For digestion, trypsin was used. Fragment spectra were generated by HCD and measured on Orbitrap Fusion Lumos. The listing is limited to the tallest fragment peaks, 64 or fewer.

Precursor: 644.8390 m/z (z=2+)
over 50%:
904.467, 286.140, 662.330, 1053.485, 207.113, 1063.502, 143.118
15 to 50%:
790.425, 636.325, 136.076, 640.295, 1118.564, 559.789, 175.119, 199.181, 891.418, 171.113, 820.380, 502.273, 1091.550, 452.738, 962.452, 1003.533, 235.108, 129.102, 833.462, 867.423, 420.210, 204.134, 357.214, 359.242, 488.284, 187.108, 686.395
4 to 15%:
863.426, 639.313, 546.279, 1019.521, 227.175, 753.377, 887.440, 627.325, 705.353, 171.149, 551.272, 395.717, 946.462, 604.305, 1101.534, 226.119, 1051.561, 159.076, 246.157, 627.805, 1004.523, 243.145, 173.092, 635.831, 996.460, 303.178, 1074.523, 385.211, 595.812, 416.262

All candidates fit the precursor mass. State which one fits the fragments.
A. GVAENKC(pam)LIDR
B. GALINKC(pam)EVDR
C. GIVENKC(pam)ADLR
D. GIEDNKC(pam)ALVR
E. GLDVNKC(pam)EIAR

The answer is GLDVNKC(pam)EIAR, option E. The b and y ions that match come to 1 for A, 1 for B, 4 for C, 4 for D and 16 for E.

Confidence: 0.90
Matched peaks: 143.118 -> a2; 171.113 -> b2; 175.119 -> y1; 243.145 -> internal-NK; 246.157 -> y2; 286.140 -> b3; 357.214 -> a4; 359.242 -> y3; 385.211 -> b4; 395.717 -> y6++; 452.738 -> y7++; 488.284 -> y4; 502.273 -> y8++; 551.272 -> y9-NH3++; 559.789 -> y9++; 635.831 -> parent-H2O++; 636.325 -> parent-NH3++; 662.330 -> y5; 790.425 -> y6; 887.440 -> y7-NH3; 904.467 -> y7; 1003.533 -> y8; 1101.534 -> y9-NH3; 1118.564 -> y9